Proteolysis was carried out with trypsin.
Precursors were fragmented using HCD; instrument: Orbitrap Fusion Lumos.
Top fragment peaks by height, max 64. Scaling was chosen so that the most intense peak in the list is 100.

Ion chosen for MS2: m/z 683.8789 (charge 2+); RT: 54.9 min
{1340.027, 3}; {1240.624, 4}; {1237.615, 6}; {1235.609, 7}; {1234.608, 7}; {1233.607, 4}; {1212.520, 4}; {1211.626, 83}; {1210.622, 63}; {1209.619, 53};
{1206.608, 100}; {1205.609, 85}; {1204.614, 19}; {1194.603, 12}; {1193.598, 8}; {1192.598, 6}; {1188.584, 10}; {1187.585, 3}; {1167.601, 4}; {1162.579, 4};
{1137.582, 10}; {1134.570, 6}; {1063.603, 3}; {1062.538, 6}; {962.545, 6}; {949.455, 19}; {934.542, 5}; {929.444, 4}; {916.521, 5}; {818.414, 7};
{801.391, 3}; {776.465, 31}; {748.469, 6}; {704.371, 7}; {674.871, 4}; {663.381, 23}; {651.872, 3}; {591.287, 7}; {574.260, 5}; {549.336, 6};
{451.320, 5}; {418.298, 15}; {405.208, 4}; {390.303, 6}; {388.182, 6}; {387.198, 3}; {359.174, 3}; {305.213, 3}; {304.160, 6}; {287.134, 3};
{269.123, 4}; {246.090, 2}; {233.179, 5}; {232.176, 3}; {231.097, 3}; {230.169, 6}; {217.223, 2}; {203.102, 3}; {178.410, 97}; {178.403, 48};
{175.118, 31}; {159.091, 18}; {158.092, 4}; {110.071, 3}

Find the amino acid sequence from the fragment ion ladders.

From precursor m/z 683.8789 and charge 2+, the neutral mass comes to 1365.743 Da.

y ladder as read from the C-terminus, with water plus a proton (19.018) as the base:
y1 175.118: +156.100 = R
y2 304.160: +129.042 = E
y3 405.208: +101.048 = T
y4 591.287: +186.079 = W
y5 704.371: +113.084 = L/I
y6 818.414: +114.043 = N
y7 949.455: +131.041 = M
MH+ - last y ion: 417.30 = L/I with the terminal +304.21

b series read N-terminus first; origin at a proton (1.007):
b1 418.298: +417.291 = L/I with the terminal +304.21
b2 549.336: +131.038 = M
b3 663.381: +114.045 = N
b4 776.465: +113.084 = L/I
b5 962.545: +186.080 = W
Remaining mass between the last b ion and MH+ - H2O: 386.19 = a stretch of undetermined residues

So the match is (tmtpro)-LMNLWTER, and its mass works out to 1365.740 Da. The mass differences alone cannot distinguish L from I.

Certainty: near certain, 99%
Labelled peaks: y1 = 175.118; y2 = 304.160; y3 = 405.208; y4 = 591.287; y5 = 704.371; y6 = 818.414; y7 = 949.455; b1 = 418.298; b2 = 549.336; b3 = 663.381; b4 = 776.465; b5 = 962.545; y1-NH3 = 158.092; y2-NH3 = 287.134; y3-H2O = 387.198; y3-NH3 = 388.182; y4-NH3 = 574.260; y6-NH3 = 801.391; a1 = 390.303; a4 = 748.469; a5 = 934.542; precursor-H2O++ = 674.871; internal MNL = 359.174; imm W = 159.091; intact tag = 305.213